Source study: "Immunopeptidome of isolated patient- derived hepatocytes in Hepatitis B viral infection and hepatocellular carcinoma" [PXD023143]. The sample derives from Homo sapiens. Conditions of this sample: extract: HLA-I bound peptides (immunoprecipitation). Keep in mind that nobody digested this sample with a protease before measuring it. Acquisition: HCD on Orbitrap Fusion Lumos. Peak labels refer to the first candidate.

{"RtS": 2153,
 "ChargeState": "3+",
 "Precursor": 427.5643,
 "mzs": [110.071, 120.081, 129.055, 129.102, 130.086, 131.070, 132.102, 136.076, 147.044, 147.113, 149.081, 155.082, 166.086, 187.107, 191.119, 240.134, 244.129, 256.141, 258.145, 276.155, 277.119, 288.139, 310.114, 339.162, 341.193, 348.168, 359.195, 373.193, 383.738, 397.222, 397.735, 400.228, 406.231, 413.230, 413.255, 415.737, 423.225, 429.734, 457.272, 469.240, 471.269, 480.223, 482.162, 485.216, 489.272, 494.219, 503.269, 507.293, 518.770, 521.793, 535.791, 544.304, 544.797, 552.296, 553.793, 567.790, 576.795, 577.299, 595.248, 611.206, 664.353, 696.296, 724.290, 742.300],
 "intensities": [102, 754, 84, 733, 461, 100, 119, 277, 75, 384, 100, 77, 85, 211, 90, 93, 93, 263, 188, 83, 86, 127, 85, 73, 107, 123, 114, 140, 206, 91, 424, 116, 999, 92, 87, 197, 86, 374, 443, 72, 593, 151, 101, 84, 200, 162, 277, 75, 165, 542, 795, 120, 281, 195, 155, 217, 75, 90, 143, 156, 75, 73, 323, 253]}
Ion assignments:
120.081	Imm-F
129.102	y1-H2O
130.086	y1-NH3
147.113	y1
258.145	y2-H2O
276.155	y2
288.139	b4^2
373.193	b6^2
406.231	precursor-CH4SO^3
423.225	y3
429.734	b7^2
489.272	y8^2
503.269	b8^2
567.790	b9^2
Proposed peptide: RM(ox)RDAVLFEK
Conf.: high, 99%
Matched intensity: 37%
Bond coverage: 6 of 9
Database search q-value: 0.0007
Protein: Plasminogen-like protein B (PLGLB1, Q02325)
Location: 87-96
Species: Homo sapiens
Neutral mass: 1279.671 Da
Order not fixed by the main ion series: R1-M2, R3-D4, A5-V6